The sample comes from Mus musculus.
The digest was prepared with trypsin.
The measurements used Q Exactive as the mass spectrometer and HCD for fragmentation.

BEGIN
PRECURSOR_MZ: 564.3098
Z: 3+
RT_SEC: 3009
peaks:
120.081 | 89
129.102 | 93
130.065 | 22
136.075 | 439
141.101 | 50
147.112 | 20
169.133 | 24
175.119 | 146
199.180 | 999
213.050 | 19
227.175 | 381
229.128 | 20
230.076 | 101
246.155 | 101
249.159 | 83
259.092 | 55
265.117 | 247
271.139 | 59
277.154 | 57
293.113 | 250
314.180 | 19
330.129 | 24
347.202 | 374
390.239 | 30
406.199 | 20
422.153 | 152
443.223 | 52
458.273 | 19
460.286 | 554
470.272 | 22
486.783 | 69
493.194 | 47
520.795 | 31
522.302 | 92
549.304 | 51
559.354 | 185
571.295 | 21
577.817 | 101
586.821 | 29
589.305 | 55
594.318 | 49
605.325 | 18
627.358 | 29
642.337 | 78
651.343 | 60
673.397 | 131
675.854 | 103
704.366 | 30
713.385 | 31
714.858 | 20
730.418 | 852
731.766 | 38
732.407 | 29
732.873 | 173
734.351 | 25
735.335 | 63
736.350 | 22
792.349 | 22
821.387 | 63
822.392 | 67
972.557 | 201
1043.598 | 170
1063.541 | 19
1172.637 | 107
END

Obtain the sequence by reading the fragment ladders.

From precursor m/z 564.3098 and charge 3+, the neutral mass comes to 1689.908 Da.

y series | from C-terminus | start H2O + H+ (19.018):
y1 175.119: +156.101 = R
y2 246.155: +71.036 = A
y3 347.202: +101.047 = T
y4 460.286: +113.084 = L/I
y5 559.354: +99.068 = V
y6 673.397: +114.043 = N
y7 730.418: +57.021 = G
y ion 972.557: +242.139 = a gap consistent with E + L/I, or K + N
y ion 1043.598: +71.041 = A
y ion 1172.637: +129.039 = E
Subtract the last y ion from the whole peptide (MH+): 518.28 = an unread stretch

b series, N-terminal end first, starting from the mass of a proton (1.007):
b2 227.175: +226.168 = perhaps L/I + L/I
b3 390.239: +163.064 = Y

b 390.239 plus y 1172.637 differs from the neutral mass plus two protons by 129.05 = E

Putting the steps together: [226.168 Da]YEEA[242.139 Da]GNVLTAR. This is not a full sequence. Mass does not tell L from I, so L stands for either.

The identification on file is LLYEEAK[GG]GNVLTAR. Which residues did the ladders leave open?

LL accounts for the 226.168 gap (calc. 226.168).
K[GG] accounts for the 242.139 gap (calc. 242.138).
Whole peptide: calculated 1689.905 Da, measured 1689.908.

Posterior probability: 99%
Peak labels: 175.119 [y1], 246.155 [y2], 347.202 [y3], 460.286 [y4], 559.354 [y5], 673.397 [y6], 730.418 [y7], 972.557 [y8], 486.783 [y8^2+], 1043.598 [y9], 522.302 [y9^2+], 1172.637 [y10], 586.821 [y10^2+], 651.343 [y11^2+], 732.873 [y12^2+], 227.175 [b2], 390.239 [b3], 229.128 [y2-NH3], 577.817 [y10-H2O^2+], 642.337 [y11-H2O^2+], 199.180 [a2], 249.159 [LY-CO internal], 259.092 [EE internal], 265.117 [YE-CO internal], 271.139 [GNV internal], 277.154 [LY internal], 293.113 [YE internal], 314.180 [AK[GG] internal], 330.129 [EEA internal], 406.199 [LYE internal], 422.153 [YEE internal], 443.223 [EAK[GG] internal], 493.194 [YEEA internal], 136.075 [Y immonium]